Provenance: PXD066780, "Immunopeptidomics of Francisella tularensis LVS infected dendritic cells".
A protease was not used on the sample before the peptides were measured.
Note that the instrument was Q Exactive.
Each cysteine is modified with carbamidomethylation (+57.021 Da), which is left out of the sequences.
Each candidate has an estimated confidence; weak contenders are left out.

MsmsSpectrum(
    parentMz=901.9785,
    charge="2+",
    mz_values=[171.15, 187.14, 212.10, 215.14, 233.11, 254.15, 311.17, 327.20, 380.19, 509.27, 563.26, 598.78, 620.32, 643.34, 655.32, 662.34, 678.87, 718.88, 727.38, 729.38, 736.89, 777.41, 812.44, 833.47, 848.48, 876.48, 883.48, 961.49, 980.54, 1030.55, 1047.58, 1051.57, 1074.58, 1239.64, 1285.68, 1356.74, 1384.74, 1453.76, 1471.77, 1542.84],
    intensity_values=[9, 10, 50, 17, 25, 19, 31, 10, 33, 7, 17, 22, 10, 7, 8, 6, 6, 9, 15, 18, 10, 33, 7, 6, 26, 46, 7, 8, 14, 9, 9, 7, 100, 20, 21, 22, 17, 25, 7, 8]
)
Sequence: LTGMAFRVPTPNVSVVD [99%]
Theoretical neutral mass: 1801.9397 Da | Bonds covered: 8 of 16 | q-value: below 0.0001 | Precursor neutral mass: 1801.942 Da
Assigned peaks: 1074.58 [b10], 212.10 [PN internal], 876.48 [b8], 777.41 [b7], 311.17 [PNV internal], 848.48 [a8], 233.11 [y2], 1453.76 [b14-H2O], 1356.74 [a13], 1285.68 [b12], 254.15 [b3-H2O], 729.38 [y7], 215.14 [b2], 1384.74 [b13], 727.38 [b14-H2O^2+], 187.14 [a2], 1471.77 [b14], 643.34 [b12^2+], 509.27 [PTPNV internal]